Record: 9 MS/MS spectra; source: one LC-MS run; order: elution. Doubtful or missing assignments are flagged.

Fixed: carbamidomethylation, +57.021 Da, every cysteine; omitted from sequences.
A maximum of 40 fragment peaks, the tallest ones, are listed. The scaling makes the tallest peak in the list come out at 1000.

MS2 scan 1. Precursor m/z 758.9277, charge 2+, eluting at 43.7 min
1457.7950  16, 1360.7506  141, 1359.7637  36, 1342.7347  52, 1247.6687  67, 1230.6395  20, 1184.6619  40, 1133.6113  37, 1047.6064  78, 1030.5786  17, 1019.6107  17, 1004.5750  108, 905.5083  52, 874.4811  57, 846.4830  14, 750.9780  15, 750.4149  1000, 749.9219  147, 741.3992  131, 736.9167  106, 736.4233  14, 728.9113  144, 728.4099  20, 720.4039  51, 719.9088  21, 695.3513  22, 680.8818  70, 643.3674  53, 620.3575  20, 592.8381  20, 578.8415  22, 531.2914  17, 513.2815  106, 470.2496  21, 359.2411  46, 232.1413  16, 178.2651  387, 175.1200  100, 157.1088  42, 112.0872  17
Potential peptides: none found

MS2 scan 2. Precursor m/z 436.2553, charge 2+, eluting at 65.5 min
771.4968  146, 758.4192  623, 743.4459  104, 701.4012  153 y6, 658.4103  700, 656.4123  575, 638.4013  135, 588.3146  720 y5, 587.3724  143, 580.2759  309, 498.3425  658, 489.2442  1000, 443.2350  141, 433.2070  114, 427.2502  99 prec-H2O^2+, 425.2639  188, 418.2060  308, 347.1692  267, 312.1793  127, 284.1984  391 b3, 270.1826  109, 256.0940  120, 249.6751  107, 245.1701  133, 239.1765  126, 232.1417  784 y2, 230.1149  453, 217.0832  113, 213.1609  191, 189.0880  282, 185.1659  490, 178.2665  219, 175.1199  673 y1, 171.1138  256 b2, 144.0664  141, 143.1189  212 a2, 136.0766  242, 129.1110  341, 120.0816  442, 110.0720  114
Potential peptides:
  GIIDQLGR [doubtful]

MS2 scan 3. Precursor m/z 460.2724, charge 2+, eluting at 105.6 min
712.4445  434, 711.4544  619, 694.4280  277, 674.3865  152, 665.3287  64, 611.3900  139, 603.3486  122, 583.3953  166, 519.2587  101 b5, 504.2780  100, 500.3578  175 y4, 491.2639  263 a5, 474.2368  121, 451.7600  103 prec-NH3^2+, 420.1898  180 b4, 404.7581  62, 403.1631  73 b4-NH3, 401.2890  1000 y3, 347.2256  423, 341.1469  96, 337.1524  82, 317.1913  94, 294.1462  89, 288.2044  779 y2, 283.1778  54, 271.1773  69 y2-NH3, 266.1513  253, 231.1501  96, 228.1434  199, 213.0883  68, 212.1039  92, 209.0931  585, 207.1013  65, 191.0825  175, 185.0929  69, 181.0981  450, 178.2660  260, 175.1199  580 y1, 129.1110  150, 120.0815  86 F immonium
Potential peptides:
  QSGFVIIR [leaning]

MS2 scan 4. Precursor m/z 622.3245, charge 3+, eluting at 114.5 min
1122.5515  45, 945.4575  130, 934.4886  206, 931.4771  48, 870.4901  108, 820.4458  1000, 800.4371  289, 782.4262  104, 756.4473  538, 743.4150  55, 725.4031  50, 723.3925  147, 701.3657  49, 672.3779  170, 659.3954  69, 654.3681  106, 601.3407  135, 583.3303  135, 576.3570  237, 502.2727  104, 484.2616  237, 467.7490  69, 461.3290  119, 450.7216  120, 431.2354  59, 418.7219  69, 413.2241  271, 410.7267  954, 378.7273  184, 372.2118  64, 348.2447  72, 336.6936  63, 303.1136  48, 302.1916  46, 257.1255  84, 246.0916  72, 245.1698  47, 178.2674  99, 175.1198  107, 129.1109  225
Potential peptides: no reliable match

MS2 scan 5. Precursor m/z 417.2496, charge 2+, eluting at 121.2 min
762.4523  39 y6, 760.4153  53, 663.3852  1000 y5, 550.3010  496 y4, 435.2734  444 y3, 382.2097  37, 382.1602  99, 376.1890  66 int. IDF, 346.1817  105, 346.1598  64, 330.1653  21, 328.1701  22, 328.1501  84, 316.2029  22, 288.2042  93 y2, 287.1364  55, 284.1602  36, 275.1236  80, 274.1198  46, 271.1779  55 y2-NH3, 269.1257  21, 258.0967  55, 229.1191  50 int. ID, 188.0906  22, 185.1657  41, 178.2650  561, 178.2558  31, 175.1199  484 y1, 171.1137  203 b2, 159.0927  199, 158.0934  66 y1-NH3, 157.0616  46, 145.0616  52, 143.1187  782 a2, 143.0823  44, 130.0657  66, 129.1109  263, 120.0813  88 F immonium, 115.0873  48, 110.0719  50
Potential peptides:
  AVIDFLR [confident]

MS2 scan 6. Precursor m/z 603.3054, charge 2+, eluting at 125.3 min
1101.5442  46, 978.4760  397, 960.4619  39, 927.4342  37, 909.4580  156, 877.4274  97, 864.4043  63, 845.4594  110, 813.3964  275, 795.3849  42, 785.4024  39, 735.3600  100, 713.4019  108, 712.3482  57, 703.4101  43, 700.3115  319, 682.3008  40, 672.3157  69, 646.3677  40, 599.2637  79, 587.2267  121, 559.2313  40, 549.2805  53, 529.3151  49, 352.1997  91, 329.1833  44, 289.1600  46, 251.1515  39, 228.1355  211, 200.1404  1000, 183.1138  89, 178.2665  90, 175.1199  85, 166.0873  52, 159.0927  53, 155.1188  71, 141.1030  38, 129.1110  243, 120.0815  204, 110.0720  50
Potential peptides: unassigned

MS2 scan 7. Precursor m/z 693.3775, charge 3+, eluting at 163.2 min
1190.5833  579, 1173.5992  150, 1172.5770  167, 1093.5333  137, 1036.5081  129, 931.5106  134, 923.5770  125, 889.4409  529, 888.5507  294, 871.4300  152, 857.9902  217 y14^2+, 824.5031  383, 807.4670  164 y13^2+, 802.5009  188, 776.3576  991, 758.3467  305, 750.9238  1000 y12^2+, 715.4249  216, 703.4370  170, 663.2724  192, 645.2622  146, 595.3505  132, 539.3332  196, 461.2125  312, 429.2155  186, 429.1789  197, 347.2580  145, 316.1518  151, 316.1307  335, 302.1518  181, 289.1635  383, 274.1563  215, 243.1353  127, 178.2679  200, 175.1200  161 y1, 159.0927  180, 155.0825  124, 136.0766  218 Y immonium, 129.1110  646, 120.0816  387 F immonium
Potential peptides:
  ESFTLPPRDPVLYFIQR [leaning]
Another precursor seems to contribute: SLDFVTAIPLGPR [z=2] - 316.1518 is b3 | 539.3332 is y5 | 824.5031 is y8 | 923.5770 is y9

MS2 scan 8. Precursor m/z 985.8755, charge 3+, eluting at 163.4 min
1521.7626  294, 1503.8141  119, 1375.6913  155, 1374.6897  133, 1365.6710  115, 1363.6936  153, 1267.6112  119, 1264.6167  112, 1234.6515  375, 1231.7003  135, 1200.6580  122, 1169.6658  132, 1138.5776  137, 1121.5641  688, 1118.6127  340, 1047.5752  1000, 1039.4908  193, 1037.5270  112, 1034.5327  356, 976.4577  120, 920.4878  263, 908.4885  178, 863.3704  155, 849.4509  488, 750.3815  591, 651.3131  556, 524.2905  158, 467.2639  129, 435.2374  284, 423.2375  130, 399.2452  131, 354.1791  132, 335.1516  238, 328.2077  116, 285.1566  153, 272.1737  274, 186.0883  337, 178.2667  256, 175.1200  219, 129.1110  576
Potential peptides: no confident match

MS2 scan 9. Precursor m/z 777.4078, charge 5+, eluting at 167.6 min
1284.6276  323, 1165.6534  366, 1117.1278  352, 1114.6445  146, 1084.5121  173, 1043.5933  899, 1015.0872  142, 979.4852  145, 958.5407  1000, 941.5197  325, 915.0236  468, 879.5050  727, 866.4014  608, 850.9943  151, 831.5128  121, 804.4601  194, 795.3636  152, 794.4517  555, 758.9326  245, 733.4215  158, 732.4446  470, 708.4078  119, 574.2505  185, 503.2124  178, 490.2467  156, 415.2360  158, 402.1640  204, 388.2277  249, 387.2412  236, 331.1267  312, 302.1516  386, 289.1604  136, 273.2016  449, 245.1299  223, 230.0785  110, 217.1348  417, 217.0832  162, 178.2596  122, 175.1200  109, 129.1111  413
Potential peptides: no reliable match

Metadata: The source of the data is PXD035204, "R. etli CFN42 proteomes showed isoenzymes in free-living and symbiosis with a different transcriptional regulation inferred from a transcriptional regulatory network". Organism(s): Rhizobium etli CFN 42. Sample conditions: strain: CFN42; material: bacteroids from root nodules; setting: symbiosis with Phaseolus vulgaris; time: 18 days post-inoculation. Protease for the digest: trypsin. Tandem mass spectra were obtained on LTQ by means of HCD fragmentation.